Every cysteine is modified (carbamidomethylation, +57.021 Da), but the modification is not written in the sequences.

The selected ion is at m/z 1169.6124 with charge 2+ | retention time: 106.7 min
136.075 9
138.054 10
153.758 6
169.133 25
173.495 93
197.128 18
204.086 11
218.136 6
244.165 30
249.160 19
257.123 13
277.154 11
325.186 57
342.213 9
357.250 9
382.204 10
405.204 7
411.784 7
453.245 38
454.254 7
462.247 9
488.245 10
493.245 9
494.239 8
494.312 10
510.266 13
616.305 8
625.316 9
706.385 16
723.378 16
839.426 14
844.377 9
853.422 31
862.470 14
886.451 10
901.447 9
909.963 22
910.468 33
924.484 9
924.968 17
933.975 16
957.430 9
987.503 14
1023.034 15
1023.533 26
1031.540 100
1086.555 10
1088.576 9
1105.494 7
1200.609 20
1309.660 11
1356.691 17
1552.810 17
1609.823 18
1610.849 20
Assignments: 244.165 y2; 357.250 y3; 494.312 y4; 723.378 y7; 886.451 y8; 987.503 y9; 1086.555 y10; 1200.609 y11; 1356.691 y13; 1552.810 y15; 1609.823 y16; 1031.540 y20++; 277.154 b2; 924.484 y18-H2O++; 924.968 y18-NH3++; 1023.034 y20-NH3++; 249.160 a2; 325.186 int(PVQ); 453.245 int(PVQQ); 510.266 int(PVQQG); 136.075 immonium Y; 1023.533 y20-NH3++ 13C
Peptide candidates:
- YIPVQQGPVGVNVTYGGDHIPK (prob. 99%)
Mods: none; Elemental formula: C107H164N28O31; Calculated mass: 2337.2117 Da; Backbone bonds with an ion: 12 of 21

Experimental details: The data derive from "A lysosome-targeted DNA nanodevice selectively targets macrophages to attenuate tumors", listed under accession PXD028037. Species sampled: Mus musculus. The peptides come from proteins digested with trypsin. Tandem mass spectra were obtained on Orbitrap Fusion Lumos by means of HCD fragmentation.